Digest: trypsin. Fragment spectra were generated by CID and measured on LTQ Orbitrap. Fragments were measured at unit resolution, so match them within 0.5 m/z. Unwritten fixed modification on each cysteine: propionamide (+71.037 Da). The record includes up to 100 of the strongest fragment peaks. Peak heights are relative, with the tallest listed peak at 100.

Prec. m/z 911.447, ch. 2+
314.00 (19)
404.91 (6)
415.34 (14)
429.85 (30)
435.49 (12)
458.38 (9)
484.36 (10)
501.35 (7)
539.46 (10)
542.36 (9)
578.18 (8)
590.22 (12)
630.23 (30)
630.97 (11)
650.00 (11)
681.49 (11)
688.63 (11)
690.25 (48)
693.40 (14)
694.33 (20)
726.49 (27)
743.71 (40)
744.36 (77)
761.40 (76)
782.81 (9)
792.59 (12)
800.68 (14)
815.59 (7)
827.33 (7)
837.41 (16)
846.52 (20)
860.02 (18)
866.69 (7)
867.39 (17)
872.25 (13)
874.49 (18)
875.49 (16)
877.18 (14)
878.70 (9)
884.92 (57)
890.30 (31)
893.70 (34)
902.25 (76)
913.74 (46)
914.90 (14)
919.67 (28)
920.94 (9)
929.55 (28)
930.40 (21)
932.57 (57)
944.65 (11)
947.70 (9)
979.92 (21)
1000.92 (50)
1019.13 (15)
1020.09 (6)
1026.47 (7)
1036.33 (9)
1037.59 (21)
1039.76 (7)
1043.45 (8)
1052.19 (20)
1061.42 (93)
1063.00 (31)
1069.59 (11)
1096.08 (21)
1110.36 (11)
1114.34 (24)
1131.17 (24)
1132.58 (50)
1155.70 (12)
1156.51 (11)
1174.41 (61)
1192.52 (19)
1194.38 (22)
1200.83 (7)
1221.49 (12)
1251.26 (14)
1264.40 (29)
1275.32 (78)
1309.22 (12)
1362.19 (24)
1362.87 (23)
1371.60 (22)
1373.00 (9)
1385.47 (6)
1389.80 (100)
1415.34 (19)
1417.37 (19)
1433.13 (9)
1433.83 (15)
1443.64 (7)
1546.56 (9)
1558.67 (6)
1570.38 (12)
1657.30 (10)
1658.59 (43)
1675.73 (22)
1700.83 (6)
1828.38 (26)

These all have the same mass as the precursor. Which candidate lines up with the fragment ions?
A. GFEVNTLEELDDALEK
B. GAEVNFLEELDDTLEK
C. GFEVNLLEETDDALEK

Answer: A
Number of matched b and y ions: 14 for A, 5 for B and 9 for C.

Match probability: 0.99
Marked peaks:
a4: 404.91
b6-H2O: 630.23
y6: 690.25
b7-NH3: 744.36
b7: 761.40
b8-H2O: 872.25
b8: 890.30
p-H2O^2+: 902.25
y8: 932.57
y9-H2O: 1043.45
y9: 1061.42
b10-H2O: 1114.34
b10: 1132.58
y10: 1174.41
y11: 1275.32
y12-H2O: 1371.60
y12: 1389.80
b14: 1546.56
b15: 1675.73